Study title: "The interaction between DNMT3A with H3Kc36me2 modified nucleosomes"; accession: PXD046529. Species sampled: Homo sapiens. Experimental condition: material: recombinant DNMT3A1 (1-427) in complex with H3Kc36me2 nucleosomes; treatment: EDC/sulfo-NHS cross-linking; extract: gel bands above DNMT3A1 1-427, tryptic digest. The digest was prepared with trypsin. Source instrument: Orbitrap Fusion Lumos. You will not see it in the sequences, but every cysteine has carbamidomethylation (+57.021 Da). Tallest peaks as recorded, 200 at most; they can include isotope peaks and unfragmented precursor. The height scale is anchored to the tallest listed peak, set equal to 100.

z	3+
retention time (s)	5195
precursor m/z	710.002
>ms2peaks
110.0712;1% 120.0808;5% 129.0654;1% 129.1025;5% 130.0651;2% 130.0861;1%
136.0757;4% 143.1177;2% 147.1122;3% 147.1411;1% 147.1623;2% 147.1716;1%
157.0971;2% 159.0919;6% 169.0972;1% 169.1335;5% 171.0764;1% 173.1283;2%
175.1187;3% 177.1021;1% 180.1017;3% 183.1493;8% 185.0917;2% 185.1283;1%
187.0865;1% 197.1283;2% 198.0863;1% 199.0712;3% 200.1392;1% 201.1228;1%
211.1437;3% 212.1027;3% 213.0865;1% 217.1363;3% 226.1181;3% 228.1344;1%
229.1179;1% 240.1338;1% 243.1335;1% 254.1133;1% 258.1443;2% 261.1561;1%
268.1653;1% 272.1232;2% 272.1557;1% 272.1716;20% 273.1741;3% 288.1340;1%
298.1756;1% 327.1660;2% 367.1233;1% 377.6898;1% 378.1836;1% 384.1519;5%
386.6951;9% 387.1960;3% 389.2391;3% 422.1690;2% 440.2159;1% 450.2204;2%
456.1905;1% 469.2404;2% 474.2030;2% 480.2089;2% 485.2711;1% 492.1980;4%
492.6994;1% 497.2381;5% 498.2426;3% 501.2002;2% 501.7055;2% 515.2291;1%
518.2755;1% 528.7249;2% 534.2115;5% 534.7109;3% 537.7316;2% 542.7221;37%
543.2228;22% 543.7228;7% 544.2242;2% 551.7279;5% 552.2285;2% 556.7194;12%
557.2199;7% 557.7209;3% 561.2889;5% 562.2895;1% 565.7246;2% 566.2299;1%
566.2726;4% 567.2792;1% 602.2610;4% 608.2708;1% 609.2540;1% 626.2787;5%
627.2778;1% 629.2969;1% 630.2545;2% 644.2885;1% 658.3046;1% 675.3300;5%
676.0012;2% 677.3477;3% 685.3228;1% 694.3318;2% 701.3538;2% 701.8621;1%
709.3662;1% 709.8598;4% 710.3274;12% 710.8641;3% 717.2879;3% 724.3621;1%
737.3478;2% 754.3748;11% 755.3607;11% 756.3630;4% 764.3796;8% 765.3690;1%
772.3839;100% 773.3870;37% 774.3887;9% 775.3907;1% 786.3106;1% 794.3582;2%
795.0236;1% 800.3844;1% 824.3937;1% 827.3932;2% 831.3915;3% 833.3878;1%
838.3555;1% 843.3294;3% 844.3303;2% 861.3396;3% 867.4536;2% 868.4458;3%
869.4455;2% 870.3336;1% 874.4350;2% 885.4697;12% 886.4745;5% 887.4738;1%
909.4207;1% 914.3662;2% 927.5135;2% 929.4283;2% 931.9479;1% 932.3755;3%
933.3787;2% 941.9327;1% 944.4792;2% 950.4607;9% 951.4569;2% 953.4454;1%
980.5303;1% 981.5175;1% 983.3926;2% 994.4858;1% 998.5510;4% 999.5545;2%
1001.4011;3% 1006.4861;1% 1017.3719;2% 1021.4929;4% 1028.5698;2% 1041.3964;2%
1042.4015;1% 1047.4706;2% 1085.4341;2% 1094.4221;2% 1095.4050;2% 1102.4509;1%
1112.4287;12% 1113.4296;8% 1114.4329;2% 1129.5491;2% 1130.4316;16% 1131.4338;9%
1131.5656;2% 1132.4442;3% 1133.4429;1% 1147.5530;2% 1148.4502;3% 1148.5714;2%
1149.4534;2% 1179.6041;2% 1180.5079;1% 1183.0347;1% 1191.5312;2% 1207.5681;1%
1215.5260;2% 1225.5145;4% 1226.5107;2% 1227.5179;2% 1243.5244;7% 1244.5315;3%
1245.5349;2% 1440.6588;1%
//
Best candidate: unidentified